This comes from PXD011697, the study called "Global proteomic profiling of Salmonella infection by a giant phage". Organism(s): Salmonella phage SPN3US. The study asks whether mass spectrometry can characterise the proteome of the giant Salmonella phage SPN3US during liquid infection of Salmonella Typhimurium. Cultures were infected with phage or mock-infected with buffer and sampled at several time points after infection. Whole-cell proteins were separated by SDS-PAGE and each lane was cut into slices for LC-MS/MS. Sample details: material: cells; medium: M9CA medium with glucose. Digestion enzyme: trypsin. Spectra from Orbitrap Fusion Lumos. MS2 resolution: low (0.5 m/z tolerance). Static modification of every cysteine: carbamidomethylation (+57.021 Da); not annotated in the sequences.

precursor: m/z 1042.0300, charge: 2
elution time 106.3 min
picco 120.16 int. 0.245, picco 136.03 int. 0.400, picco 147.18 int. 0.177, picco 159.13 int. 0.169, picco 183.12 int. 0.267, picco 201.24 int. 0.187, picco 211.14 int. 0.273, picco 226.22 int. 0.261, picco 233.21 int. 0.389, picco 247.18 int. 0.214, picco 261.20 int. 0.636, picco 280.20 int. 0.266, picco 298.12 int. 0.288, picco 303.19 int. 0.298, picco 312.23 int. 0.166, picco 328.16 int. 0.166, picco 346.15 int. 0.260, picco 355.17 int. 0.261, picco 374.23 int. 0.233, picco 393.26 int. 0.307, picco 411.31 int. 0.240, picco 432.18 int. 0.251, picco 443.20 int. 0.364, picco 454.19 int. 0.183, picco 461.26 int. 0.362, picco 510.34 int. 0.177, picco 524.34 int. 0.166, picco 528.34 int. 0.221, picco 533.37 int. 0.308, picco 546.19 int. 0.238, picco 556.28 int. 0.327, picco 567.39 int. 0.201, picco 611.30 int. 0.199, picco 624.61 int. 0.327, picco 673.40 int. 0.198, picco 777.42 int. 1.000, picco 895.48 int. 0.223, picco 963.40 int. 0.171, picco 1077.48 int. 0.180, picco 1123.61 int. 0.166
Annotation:
- 147.18: y1 +K
- 303.19: y3 +GV
- 432.18: y4 +E
- 533.37: y5 +T
- 777.42: y7 +PF
- 963.40: y8 +W
- 1077.48: y9 +N
- 261.20: b2 +YP
- 374.23: b3 +L
- 461.26: b4 +S
- 673.40: b6 +IV
- 443.20: b4-H2O
- 556.28: b5-H2O
- 233.21: a2
- 346.15: a3
- 120.16: imm. F
- 159.13: imm. W
Top hit: YPLSIVGEFNWPFTEGVK
Probability correct: 0.99
Modified residues: none | Molecular formula: C101H143N21O27 | Bond coverage: 11 of 17 | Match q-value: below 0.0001 | Neutral mass: 2082.045 Da